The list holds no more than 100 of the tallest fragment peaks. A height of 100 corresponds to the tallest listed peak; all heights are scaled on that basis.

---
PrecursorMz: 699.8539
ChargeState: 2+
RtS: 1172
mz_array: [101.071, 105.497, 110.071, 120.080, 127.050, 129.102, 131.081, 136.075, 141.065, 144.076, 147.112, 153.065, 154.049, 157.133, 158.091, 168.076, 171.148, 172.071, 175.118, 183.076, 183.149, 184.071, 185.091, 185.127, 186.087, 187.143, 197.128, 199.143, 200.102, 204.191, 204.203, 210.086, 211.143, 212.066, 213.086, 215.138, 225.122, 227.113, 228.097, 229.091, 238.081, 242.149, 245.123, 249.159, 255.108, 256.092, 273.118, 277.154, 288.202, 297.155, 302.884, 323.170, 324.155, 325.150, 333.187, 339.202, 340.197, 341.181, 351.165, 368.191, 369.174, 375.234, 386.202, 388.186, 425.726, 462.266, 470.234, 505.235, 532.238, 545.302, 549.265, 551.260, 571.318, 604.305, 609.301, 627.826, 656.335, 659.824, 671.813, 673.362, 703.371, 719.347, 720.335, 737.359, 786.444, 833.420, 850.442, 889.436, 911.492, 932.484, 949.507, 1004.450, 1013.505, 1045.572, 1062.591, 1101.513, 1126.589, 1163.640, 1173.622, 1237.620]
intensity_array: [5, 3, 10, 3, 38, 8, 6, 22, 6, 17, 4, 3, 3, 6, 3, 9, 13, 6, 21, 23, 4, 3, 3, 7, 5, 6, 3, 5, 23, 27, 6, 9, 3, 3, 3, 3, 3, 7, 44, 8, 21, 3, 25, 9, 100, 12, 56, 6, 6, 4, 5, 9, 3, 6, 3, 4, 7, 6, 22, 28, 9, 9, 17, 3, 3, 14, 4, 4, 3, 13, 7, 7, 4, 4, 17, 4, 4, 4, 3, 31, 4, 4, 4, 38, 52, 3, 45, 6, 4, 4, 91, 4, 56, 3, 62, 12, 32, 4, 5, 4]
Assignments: 175.118 is y1, 288.202 is y2, 375.234 is y3, 462.266 is y4, 609.301 is y5, 737.359 is y6, 850.442 is y7, 425.726 is y7++, 1013.505 is y8, 1126.589 is y9, 172.071 is b1, 273.118 is b2, 386.202 is b3, 549.265 is b4, 158.091 is y1-NH3, 545.302 is y5-CH4SO, 673.362 is y6-CH4SO, 719.347 is y6-H2O, 720.335 is y6-NH3, 786.444 is y7-CH4SO, 833.420 is y7-NH3, 949.507 is y8-CH4SO, 1062.591 is y9-CH4SO, 1163.640 is y10-CH4SO, 255.108 is b2-H2O, 256.092 is b2-NH3, 368.191 is b3-H2O, 369.174 is b3-NH3, 532.238 is b4-NH3, 144.076 is a1, 245.123 is a2, 187.143 is internal TL-CO, 197.128 is internal TL-H2O, 215.138 is internal TL, 242.149 is internal LQ, 249.159 is internal LY-CO, 277.154 is internal LY, 101.071 is immonium Q, 136.075 is immonium Y
Peptide: (cam)-NTLYLQM(ox)SSLR (0.80)
Observed mass: 1397.693 Da

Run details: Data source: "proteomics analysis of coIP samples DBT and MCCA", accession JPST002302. Organism(s): Mus musculus. Experimental condition: genotype: wild type; treatment: anti-MCCA antibody pull-down. Cleavage enzyme: trypsin. Instrument used: Q Exactive. Fragmentation used: HCD.